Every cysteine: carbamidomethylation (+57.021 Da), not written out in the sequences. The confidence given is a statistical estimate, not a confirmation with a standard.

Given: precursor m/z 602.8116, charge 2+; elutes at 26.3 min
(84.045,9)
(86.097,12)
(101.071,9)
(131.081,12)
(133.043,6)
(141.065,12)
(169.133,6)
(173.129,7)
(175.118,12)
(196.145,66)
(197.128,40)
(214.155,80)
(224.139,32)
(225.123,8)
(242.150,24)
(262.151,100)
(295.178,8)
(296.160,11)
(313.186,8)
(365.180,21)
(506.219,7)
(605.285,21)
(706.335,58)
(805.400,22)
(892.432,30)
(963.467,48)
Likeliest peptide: QLASVTVEDSR [confident, 99%]
Modified residues: none | Formula: C49H85N15O20 | Calculated monoisotopic mass: 1203.6095 Da | Share of listed intensity explained: 74% | Bonds covered: 8 of 10 | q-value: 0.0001 | Taxon: Escherichia coli | Measured neutral mass: 1203.609 Da
Assigned peaks: 262.151: y2; 214.155: a2; 706.335: y6; 963.467: y9; 224.139: b2-H2O; 892.432: y8; 242.150: b2; 805.400: y7; 605.285: y5; 175.118: y1; 86.097: immonium L/I; 296.160: b3-NH3; 101.071: a1; 84.045: immonium E-H2O; 225.123: b2-NH3; 295.178: b3-H2O; 313.186: b3; 506.219: y4

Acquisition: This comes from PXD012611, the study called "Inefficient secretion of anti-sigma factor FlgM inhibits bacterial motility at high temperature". Sample: Escherichia coli. Recorded for this sample: run type: fraction series; material: cells; pool: peptides of all growth temperatures (37°C and 42°C); extract: high pH reversed-phase peptide fraction. Enzymatic digestion was performed using trypsin. The experiment used Q Exactive as its mass spectrometer.